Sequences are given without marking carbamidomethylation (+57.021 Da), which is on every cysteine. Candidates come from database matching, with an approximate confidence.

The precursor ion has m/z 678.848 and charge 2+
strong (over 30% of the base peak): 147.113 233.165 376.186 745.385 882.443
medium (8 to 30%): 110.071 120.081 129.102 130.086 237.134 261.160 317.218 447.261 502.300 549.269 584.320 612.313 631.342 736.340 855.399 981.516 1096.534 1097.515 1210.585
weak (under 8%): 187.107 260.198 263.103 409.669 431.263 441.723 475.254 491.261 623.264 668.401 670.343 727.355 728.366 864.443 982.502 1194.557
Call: LFDVHNEANGIK
How sure: almost certain, 99%
Competing matches: none in contention
Modifications: none
Share of listed intensity explained: 89%
Source protein: Ras-related protein Rab-2B (RAB2B, Q8WUD1)
Position in protein: 175-186
Protein's organism: Homo sapiens
Peak identities:
110.071,imm H
120.081,imm F
129.102,y1-H2O
130.086,y1-NH3
147.113,y1
233.165,a2
237.134,int VH
260.198,y2
261.160,b2
263.103,int FD
317.218,y3
376.186,b3
431.263,y4
441.723,y8 2+
447.261,a4
475.254,b4
491.261,y9 2+
502.300,y5
584.320,a5
612.313,b5
631.342,y6
670.343,parent-NH3 2+
728.366,y7-NH3
745.385,y7
855.399,b7
864.443,y8-H2O
882.443,y8
981.516,y9
1096.534,y10
1210.585,b11

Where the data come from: Species sampled: Homo sapiens. Fragmentation: HCD.